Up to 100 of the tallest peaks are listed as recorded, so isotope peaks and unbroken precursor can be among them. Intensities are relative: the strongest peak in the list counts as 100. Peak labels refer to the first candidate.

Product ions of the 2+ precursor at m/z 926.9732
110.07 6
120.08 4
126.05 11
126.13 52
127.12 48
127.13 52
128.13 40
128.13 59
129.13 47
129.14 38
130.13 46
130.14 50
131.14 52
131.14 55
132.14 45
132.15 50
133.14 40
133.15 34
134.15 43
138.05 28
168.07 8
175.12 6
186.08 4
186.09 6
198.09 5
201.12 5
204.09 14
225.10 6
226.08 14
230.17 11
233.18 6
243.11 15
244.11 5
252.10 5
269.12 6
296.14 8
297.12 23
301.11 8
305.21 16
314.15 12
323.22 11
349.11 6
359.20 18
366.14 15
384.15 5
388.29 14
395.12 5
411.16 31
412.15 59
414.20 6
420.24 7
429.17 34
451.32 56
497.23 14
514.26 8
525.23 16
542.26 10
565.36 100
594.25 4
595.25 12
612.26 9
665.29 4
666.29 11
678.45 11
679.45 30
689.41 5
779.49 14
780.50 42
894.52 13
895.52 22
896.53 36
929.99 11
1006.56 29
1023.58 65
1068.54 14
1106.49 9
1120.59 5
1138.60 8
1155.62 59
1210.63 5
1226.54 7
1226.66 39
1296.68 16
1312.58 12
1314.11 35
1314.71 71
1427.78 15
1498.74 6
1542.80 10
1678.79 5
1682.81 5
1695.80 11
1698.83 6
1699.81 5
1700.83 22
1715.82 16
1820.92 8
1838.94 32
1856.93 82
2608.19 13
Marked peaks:
451.32,y1
565.36,y2
678.45,y3
779.49,y4
894.52,y5
243.11,b2
314.15,b3
429.17,b4
542.26,b5
225.10,b2-H2O
226.08,b2-NH3
296.14,b3-H2O
297.12,b3-NH3
411.16,b4-H2O
412.15,b4-NH3
525.23,b5-NH3
612.26,b6-NH3
514.26,a5
301.11,NAD internal
414.20,NADI internal
305.21,intact tag
126.13,tag reporter
127.12,tag reporter
127.13,tag reporter
128.13,tag reporter
128.13,tag reporter
129.13,tag reporter
129.14,tag reporter
130.13,tag reporter
130.14,tag reporter
131.14,tag reporter
131.14,tag reporter
132.14,tag reporter
132.15,tag reporter
133.14,tag reporter
133.15,tag reporter
134.15,tag reporter
244.11,b2 M+1
Rank 1: QNADISAMQDTINK(+304.21) (confidence 0.99)
PTMs: a TMTpro tag on K14 | Calculated mass: 1851.9321 Da | Backbone bonds with an ion: 9 of 13 | Taxon: Rattus norvegicus | Precursor neutral mass: 1851.932 Da

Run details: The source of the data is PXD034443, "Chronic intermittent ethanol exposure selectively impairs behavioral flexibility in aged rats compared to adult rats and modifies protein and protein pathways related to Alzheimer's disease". Sample organism: Rattus norvegicus. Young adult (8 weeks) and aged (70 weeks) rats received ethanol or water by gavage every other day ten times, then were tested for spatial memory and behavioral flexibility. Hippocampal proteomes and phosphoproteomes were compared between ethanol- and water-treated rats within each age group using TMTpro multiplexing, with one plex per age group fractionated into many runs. Sample details: material: hippocampus; time: young adult (8 weeks old at start); tmt mix: ethanol gavage and water gavage rats; fraction: 12. enzyme=trypsin. The mass spectrometer used for acquisition was Q Exactive HF.